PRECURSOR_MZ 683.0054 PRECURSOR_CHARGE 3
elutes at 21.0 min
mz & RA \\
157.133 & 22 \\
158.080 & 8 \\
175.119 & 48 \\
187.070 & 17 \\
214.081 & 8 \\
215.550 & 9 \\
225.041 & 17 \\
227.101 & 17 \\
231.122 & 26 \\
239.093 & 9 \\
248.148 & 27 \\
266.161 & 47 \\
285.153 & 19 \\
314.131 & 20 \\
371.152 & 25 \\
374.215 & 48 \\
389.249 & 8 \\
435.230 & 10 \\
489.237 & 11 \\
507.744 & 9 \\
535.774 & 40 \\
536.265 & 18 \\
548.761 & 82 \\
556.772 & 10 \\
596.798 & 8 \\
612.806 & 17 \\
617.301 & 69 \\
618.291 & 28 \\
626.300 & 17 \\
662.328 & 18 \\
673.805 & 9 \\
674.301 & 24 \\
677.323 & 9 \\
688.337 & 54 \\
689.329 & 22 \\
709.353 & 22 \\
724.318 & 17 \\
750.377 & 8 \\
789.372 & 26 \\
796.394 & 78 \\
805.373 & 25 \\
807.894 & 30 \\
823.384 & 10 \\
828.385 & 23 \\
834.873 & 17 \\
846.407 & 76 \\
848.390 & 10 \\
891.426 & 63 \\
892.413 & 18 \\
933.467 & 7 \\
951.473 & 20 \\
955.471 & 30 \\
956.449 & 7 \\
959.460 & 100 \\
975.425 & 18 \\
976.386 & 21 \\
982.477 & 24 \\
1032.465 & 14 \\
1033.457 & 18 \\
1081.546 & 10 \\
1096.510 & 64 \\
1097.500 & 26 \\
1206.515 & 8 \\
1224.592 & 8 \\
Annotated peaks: 175.119 = y(1) | 709.353 = y(6) | 796.394 = y(7) | 959.460 = y(8) | 1096.510 = y(9) | 548.761 = y(9)(2+) | 1224.592 = y(10) | 612.806 = y(10)(2+) | 662.328 = y(11)(2+) | 834.873 = y(14)(2+) | 891.426 = y(15)(2+) | 955.471 = y(16)(2+) | 266.161 = b(2) | 724.318 = b(6) | 823.384 = b(7) | 951.473 = b(8) | 626.300 = b(10)(2+) | 248.148 = b(2)-H2O | 805.373 = b(7)-H2O | 933.467 = b(8)-H2O | 535.774 = b(9)-H2O(2+) | 536.265 = b(9)-NH3(2+) | 617.301 = b(10)-H2O(2+) | 677.323 = parent-NH3(3+)
Proposed peptide: HKIDDDVKHYSSGQYVR (very strong, 99%)
Modified residues: none
Bond coverage: 10 of 16
From protein: ABC transporter ATP-binding protein (Partial match) (FRAAL1238, Q0RRC1)
Neutral mass: 2045.994 Da

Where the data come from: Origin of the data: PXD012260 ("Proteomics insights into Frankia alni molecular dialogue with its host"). Sample origin: Frankia alni ACN14a. Sample conditions: strain: ACN14a. The protease here was trypsin. Spectrometer: Q Exactive.